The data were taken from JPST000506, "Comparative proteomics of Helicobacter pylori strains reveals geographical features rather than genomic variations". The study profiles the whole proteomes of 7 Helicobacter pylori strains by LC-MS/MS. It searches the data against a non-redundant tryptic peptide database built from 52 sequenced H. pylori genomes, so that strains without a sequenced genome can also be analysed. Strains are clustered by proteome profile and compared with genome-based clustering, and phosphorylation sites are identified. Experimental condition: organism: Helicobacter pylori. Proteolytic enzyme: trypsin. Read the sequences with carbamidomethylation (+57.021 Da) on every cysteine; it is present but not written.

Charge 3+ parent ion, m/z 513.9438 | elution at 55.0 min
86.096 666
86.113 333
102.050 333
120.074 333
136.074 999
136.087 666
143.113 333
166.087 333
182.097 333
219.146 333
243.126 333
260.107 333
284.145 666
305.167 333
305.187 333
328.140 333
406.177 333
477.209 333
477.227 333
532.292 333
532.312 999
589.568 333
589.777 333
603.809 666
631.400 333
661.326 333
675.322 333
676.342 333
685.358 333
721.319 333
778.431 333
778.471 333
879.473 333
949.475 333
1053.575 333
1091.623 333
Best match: GIYPTETFVNLTGK (good)
Formula: C71H110N16O22
Share of listed intensity explained: 30%
Bonds covered: 5 of 13
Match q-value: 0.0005
Precursor neutral mass: 1538.810 Da
Interpreted peaks: {"L/I immonium": 86.096, "Y immonium": 136.074, "y3": 305.187, "y5": 532.312, "b6": 661.326, "y12-H2O++": 676.342, "y12++": 685.358, "y7": 778.431}